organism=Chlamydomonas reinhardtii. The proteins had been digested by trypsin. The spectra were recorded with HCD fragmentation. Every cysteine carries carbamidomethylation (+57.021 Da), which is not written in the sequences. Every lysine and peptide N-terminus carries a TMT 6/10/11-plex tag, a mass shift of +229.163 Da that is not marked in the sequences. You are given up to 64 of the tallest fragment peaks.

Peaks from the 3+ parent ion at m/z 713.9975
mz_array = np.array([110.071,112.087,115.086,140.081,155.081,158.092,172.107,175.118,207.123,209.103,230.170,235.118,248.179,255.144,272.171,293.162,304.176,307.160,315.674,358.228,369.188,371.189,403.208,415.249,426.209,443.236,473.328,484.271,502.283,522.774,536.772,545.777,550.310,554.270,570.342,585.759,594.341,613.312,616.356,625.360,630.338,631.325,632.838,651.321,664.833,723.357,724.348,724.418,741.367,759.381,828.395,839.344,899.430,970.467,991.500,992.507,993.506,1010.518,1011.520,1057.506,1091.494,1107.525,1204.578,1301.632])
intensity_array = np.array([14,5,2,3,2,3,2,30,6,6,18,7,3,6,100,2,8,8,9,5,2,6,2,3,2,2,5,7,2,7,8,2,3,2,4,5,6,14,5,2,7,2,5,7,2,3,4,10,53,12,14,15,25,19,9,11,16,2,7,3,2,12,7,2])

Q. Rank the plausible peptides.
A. QGS(+79.97)EQPPHAASPGGSGPGGR
ID confidence: almost certain

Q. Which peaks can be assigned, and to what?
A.
* 110.071 = imm. H
* 112.087 = imm. R-NH3
* 155.081 = PG internal
* 158.092 = y1-NH3
* 175.118 = y1
* 207.123 = PH-CO internal
* 209.103 = HA internal
* 230.170 = tag ion
* 235.118 = PH internal
* 358.228 = b1
* 369.188 = y4-NH3
* 371.189 = y9++
* 403.208 = PPHA internal
* 415.249 = b2
* 426.209 = y5-NH3
* 443.236 = y5
* 484.271 = b3-H3PO4
* 536.772 = b8-H3PO4++
* 554.270 = y13++
* 585.759 = b8++
* 613.312 = b4-H3PO4
* 651.321 = y15++
* 723.357 = y9-H2O
* 741.367 = y9
* 828.395 = y10
* 839.344 = b5
* 899.430 = y11
* 970.467 = y12
* 1107.525 = y13
* 1204.578 = y14
* 1301.632 = y15